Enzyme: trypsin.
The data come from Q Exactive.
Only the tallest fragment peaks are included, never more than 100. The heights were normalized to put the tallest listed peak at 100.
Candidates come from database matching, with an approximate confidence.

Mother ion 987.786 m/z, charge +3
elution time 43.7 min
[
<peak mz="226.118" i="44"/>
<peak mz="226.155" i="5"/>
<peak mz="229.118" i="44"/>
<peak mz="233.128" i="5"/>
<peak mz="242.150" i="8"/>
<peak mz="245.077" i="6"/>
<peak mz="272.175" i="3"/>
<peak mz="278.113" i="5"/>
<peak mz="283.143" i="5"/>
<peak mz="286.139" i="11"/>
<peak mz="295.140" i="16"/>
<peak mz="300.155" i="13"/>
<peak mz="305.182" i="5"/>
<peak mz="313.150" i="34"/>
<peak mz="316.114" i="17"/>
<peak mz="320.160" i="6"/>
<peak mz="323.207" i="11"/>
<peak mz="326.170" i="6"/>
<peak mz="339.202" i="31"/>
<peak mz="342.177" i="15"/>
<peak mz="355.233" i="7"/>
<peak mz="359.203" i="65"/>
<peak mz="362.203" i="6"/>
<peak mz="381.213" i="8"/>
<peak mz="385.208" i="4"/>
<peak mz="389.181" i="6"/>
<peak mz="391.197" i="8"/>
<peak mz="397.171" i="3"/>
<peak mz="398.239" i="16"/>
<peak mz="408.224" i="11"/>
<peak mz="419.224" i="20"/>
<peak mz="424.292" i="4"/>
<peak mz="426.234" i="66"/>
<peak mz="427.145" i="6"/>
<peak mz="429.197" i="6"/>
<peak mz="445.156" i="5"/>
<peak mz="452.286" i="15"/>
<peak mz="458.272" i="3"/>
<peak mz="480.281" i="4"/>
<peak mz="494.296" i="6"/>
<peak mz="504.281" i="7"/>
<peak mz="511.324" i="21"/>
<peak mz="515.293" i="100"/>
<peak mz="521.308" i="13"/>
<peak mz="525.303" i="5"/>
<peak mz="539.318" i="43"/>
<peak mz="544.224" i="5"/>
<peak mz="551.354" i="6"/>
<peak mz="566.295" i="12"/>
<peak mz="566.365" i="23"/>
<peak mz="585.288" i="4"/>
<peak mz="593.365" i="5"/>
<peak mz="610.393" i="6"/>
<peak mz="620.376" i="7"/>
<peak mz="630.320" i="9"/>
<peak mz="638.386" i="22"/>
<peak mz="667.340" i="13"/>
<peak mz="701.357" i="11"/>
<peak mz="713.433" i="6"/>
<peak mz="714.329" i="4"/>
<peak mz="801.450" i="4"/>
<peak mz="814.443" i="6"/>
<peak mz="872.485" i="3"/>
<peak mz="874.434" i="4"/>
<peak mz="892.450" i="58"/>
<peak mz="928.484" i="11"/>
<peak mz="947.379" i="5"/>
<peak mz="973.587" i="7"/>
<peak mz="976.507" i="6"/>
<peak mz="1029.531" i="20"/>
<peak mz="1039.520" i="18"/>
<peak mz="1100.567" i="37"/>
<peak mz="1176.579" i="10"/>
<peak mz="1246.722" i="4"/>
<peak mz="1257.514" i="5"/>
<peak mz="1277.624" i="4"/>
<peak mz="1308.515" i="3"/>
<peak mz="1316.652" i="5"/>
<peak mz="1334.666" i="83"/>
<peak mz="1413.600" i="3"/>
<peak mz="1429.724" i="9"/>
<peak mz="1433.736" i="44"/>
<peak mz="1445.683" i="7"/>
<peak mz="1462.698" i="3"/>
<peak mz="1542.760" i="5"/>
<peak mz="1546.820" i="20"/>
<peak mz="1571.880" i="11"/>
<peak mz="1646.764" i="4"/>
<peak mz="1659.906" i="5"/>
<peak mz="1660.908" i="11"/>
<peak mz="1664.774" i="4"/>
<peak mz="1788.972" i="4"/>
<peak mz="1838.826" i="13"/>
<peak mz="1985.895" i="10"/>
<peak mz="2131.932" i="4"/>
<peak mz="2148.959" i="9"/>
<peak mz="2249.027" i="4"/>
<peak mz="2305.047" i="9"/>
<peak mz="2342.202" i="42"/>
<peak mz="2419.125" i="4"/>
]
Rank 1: VEAEDLGVYYC[Propionamide]WQGTHFPQTFGGGTK
ID confidence: leaning, 70%
Measured neutral mass: 2960.336 Da
Fragment matches: y9 892.450; b2 229.118; y5 419.224; y10 1039.520; internal AED 316.114; b3 300.155; y7 667.340; y6 566.295; internal DLG 286.139; y17 1985.895; y11 1176.579; y20 2305.047; y18 2148.959; y14-NH3 1445.683; y4 362.203; internal GVY 320.160; b4 429.197; b5 544.224; internal EAED 445.156; y3 305.182; y9-H2O 874.434; internal DLGV 385.208; b7 714.329; y12 1277.624; y18-NH3 2131.932; y14 1462.698